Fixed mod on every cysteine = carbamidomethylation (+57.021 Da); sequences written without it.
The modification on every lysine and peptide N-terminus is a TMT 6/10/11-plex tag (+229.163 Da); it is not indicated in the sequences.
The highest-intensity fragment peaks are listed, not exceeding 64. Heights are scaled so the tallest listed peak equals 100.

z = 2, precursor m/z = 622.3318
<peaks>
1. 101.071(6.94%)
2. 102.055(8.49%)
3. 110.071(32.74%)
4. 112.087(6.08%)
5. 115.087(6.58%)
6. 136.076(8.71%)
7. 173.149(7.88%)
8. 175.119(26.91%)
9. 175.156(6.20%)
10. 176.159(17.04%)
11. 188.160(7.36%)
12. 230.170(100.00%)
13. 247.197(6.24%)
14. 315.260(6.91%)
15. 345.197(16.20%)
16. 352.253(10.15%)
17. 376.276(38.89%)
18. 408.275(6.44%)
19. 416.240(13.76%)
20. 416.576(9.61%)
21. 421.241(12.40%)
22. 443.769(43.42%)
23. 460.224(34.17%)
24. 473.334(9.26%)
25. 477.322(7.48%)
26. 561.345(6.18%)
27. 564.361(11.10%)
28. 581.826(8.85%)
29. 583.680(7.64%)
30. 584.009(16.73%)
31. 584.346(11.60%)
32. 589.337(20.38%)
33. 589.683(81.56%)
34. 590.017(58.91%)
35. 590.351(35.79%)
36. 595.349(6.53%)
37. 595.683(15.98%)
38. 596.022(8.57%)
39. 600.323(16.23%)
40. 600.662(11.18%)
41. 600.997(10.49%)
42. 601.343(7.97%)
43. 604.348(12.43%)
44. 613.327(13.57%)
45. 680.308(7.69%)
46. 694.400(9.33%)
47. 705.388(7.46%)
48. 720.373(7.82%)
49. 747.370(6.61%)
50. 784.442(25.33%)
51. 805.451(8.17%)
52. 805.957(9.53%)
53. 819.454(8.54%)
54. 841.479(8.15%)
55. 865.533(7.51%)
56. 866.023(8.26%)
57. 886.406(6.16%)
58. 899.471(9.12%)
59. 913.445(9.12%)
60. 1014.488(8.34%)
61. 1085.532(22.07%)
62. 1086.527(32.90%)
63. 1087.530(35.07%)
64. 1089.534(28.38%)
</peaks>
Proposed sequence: DDGYSTK (99%)
Calculated mass: 1242.6498 Da; Explained intensity: 25%; Bonds covered: 5 of 6; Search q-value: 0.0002
Assignments: 136.08 is immonium Y, 230.17 is whole tag, 345.20 is b1, 376.28 is y1, 460.22 is b2, 477.32 is y2, 564.36 is y3, 613.33 is precursor-H2O^2, 680.31 is b4, 784.44 is y5, 899.47 is y6

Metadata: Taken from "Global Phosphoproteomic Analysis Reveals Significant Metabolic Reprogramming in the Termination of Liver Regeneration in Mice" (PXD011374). Derived from Mus musculus. Experimental condition: material: liver; extract: phosphopeptides (IMAC enrichment). Proteolysis was carried out with trypsin. Acquisition details: instrument Q Exactive Plus, fragmentation HCD.